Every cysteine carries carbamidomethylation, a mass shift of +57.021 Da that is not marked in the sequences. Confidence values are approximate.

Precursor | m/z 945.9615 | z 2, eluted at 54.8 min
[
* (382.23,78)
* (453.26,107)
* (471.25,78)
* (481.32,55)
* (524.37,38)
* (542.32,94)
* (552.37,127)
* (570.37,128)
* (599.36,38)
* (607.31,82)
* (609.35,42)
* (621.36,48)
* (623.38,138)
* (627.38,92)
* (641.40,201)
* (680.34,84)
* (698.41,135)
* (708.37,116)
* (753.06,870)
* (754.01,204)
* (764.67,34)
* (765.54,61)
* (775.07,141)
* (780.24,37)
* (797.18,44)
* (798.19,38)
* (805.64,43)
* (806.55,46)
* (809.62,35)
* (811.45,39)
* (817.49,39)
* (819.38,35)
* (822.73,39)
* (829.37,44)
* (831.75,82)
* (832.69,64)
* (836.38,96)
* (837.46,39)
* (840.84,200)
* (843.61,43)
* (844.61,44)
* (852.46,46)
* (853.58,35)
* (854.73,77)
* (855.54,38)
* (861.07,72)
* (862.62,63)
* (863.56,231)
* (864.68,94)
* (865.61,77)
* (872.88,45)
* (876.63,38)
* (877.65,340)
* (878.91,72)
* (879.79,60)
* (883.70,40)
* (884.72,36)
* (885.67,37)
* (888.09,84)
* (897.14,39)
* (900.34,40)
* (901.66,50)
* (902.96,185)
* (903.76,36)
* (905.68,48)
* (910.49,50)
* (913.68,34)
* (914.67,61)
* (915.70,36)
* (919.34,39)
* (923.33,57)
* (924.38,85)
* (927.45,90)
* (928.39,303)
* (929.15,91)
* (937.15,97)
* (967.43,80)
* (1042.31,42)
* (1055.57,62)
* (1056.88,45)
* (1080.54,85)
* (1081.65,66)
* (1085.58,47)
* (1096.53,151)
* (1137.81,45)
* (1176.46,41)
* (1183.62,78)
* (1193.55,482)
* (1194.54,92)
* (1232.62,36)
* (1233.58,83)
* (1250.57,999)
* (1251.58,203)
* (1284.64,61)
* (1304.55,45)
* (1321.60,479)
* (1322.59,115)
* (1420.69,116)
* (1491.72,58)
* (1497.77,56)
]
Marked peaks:
- 607.31: y(5)
- 708.37: y(6)
- 836.38: y(7)
- 967.43: y(8)
- 1096.53: y(9)
- 1193.55: y(10)
- 1250.57: y(11)
- 1321.60: y(12)
- 1420.69: y(13)
- 1491.72: y(14)
- 471.25: b(6)
- 570.37: b(7)
- 641.40: b(8)
- 698.41: b(9)
- 924.38: b(11)
- 1055.57: b(12)
- 1183.62: b(13)
- 1284.64: b(14)
- 1497.77: b(16)
- 863.56: b(18)(2+)
- 819.38: y(7)-17
- 1232.62: y(11)-18
- 1233.58: y(11)-17
- 1304.55: y(12)-17
- 382.23: b(5)-18
- 453.26: b(6)-18
- 552.37: b(7)-18
- 623.38: b(8)-18
- 680.34: b(9)-18
- 542.32: a(7)
- 937.15: p-18(2+)
- 837.46: y(7) M+1
- 1194.54: y(10) M+1
- 1251.58: y(11) M+1
- 1322.59: y(12) M+1
Leading candidate: VASAAAVAGPEMQTGRNNF
ID confidence: near certain, 99%
Modified residues: none
Elemental formula: C79H127N25O27S
Calculated monoisotopic mass: 1889.9054 Da
Error: +1.6 ppm
Intensity explained: 50%
Organism: Homo sapiens
Measured neutral mass: 1889.908 Da
Order taken from the database: V1-A5, G15-R16

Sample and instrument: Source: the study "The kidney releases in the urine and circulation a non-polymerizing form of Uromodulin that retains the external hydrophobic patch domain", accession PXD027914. Material from Homo sapiens was analysed. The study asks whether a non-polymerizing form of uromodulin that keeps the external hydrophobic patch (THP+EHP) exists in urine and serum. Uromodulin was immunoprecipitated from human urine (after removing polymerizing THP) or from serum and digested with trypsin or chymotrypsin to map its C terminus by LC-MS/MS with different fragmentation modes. Recorded for this sample: method: Orbitrap Fusion Lumos, chymotrypsin digest, CID. Enzyme: chymotrypsin. Peptides were fragmented with CID. Fragment tolerance: 0.5 m/z.